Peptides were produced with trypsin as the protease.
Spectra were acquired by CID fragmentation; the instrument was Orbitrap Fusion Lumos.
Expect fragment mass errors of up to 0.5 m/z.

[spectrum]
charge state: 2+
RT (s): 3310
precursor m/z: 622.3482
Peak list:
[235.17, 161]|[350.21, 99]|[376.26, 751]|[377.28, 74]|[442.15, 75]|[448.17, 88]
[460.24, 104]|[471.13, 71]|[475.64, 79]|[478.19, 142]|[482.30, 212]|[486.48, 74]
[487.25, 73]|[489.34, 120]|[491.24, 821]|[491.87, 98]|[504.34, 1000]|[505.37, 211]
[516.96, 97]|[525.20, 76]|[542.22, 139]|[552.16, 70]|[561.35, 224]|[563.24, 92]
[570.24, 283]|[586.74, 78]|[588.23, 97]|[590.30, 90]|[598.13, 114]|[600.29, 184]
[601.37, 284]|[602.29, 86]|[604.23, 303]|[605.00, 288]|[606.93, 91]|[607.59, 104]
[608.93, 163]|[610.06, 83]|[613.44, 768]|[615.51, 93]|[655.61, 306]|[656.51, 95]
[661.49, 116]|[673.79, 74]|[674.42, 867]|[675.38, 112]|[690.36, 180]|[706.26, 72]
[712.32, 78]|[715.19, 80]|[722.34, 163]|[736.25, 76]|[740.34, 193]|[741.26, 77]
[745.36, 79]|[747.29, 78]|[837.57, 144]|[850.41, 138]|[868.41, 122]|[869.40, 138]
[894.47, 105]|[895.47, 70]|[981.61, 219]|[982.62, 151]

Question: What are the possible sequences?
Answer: YVSGYGLQK(+229.16)
Confidence: almost certain

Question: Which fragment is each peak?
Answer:
ion	m/z
y1	376.26
y2	504.34
y4	674.42
y5	837.57
y6	894.47
y7	981.61
y7(2+)	491.24
b3	350.21
b5	570.24
b7	740.34
b8	868.41
b5-18	552.16
b7-18	722.34
b8-18	850.41
a2	235.17
a5	542.22
a7	712.32
precursor-18(2+)	613.44
y1+i	377.28
y2+i	505.37
y4+i	675.38
b7+i	741.26
y6+i	895.47
y7+i	982.62

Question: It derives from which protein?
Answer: GPI-anchor transamidase component PIGT (PIGT, Q969N2), residues 357 to 365.